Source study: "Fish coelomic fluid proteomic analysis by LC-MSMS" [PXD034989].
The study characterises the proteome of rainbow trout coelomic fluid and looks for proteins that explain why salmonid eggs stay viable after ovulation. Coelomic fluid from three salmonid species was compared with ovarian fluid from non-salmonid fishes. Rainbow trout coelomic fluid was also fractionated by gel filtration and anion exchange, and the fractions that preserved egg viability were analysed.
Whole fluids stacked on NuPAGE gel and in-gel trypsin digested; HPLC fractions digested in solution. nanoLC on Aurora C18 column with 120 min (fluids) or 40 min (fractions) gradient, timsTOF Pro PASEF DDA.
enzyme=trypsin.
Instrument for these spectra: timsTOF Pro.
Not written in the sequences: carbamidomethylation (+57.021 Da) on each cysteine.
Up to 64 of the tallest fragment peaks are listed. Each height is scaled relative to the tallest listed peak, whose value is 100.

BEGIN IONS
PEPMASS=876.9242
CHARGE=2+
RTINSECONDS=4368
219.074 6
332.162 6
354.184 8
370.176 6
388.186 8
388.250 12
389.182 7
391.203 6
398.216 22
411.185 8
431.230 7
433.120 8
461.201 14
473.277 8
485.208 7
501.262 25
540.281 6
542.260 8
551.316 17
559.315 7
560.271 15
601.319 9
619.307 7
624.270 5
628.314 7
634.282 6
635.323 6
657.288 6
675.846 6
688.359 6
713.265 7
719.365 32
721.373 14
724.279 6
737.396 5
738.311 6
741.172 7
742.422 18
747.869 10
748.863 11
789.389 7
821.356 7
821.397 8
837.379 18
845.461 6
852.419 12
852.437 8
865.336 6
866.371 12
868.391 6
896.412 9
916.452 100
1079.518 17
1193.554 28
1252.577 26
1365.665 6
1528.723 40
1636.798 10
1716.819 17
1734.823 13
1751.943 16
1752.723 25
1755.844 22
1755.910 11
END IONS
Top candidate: ASTQIGDDIDWYLQK
Estimated confidence: fairly confident, 90%
Modifications: none
Elemental formula: C78H117N19O27
Theoretical neutral mass: 1751.8366 Da
Precursor mass error: -1.6 ppm
Explained intensity: 15%
Source protein: Ig-like domain-containing protein (A0A8D0D6Z4)
Location: 46-60
Peaks accounted for:
- b(4)-H2O, 370.176
- b(4), 388.186
- y(3), 388.250
- b(5), 501.262
- b(6)-H2O, 540.281
- y(4), 551.316
- y(5), 737.396
- y(6), 852.419
- y(10), 1252.577
- y(11), 1365.665